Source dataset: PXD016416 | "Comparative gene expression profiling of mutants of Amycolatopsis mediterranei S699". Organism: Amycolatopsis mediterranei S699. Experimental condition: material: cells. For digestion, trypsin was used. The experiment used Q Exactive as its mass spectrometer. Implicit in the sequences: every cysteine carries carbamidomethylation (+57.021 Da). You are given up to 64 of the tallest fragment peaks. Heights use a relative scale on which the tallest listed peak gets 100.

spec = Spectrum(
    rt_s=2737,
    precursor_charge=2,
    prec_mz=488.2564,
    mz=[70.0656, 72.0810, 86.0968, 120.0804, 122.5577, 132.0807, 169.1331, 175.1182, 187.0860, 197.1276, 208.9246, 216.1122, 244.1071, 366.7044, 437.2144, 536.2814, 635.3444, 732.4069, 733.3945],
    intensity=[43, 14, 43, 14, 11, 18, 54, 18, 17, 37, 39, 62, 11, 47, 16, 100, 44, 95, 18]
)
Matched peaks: 175.1182 = y1+ | 437.2144 = y3+ | 536.2814 = y4+ | 635.3444 = y5+ | 732.4069 = y6+ | 366.7044 = y6++ | 244.1071 = b2+ | 216.1122 = a2+ | 169.1331 = int. PV-CO | 197.1276 = int. PV | 70.0656 = Imm-P | 72.0810 = Imm-V | 120.0804 = Imm-F
Best candidate: GWPVVFDR
Match confidence: very strong
Calculated mass: 974.4974 Da
Error: +0.9 ppm
Bonds covered: 5 of 7
Residues whose order the peaks leave open: G1-W2, F6-D7